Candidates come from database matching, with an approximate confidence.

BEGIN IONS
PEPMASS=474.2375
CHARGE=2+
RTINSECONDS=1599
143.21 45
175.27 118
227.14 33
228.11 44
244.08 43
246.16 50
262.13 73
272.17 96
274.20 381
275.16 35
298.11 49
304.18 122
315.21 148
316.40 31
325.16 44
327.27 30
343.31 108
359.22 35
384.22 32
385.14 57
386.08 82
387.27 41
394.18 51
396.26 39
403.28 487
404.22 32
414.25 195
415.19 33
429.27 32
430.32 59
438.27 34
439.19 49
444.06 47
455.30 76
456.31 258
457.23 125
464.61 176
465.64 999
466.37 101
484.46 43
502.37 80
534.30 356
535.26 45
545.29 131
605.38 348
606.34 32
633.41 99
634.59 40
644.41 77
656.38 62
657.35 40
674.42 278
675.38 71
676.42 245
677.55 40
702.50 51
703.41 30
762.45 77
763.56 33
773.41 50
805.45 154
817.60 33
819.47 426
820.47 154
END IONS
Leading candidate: AAEAAMVER - 0.99
Mods: none; Monoisotopic mass: 946.4542 Da; Intensity explained: 53%; Bond coverage: 7 of 8; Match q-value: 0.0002
Ion assignments: 175.27: y1, 304.18: y2, 403.28: y3, 534.30: y4, 605.38: y5, 676.42: y6, 805.45: y7, 143.21: b2, 272.17: b3, 343.31: b4, 414.25: b5, 545.29: b6, 644.41: b7, 773.41: b8, 325.16: b4-H2O, 396.26: b5-H2O, 315.21: a4, 465.64: p-H2O(2+), 404.22: y3+i, 415.19: b5+i, 535.26: y4+i, 606.34: y5+i, 677.55: y6+i

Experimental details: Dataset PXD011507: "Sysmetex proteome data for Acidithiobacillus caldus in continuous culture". The sample was prepared from Acidithiobacillus caldus. Sample conditions: strain: DSM 8584; genome: GCF_000175575.2; setting: axenic continuous culture, 38 °C; medium: Mackintosh basal salt medium with 5 mM potassium tetrathionate, pH 2.0. The enzyme used for digestion was trypsin. The spectra come from LTQ Orbitrap Elite, and fragmentation was by CID. Low-resolution MS/MS; allow 0.5 m/z on fragment masses.